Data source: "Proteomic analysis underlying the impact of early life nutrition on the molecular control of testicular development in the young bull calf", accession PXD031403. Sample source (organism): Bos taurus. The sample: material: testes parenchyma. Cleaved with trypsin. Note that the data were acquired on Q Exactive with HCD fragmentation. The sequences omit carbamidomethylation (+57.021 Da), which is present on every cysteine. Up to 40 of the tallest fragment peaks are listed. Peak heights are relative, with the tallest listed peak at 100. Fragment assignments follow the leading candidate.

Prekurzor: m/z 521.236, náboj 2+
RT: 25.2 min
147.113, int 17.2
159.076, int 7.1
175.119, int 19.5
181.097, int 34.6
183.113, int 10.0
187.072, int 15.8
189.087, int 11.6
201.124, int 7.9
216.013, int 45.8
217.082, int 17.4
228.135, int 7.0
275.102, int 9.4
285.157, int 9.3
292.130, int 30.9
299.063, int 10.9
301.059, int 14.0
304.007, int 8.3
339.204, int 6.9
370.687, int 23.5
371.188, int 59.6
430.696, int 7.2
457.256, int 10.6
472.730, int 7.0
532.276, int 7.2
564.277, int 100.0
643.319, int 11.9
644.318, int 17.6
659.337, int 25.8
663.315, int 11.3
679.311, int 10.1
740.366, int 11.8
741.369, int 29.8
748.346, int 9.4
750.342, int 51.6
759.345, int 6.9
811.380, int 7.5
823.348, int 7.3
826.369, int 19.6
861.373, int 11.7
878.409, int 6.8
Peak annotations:
175.119 → y1 +R
564.277 → y4 +PYE
679.311 → y5 +D
750.342 → y6 +A
878.409 → y7 +Q
292.130 → b2 +YQ
861.373 → y7-NH3
430.696 → y7-H2O^2
275.102 → b2-NH3
Best match: YQADPYER
Confidence: 99%
Modified residues: none; Chemical formula: C46H64N12O16; Matched intensity: 33%; Bonds covered: 5 of 7; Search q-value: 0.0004; Source protein: Peptidyl-prolyl cis-trans isomerase (PPIL4, F1N6W2); Location: 472-479; Observed mass: 1040.457 Da; Stretches of unproven order: P5-E7